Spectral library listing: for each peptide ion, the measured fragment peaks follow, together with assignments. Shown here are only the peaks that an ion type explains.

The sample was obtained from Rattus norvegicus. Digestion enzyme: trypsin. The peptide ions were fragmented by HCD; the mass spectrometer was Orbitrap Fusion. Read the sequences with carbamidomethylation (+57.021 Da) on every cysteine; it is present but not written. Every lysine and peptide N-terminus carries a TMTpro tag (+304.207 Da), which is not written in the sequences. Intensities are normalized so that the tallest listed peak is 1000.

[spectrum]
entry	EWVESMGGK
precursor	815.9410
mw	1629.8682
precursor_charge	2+
# mz,norm. int.,label
305.214,499,intact tag
406.262,198,a1
434.257,1000,b1
451.320,521,y1
508.341,233,y2
565.363,578,y3
592.341,175,a2
620.336,599,b2
691.411,134,a3
696.403,249,y4
719.405,433,b3
783.435,378,y5
806.936,83,precursor-H2O²⁺
848.446,440,b4
894.466,52,y6-H2O
907.481,63,a5
912.477,379,y6
935.480,222,b5
1011.545,173,y7
1048.507,103,b6-H2O
1066.517,65,b6
1123.539,80,b7
1180.560,80,b8
1197.625,173,y8
Certainty: 99%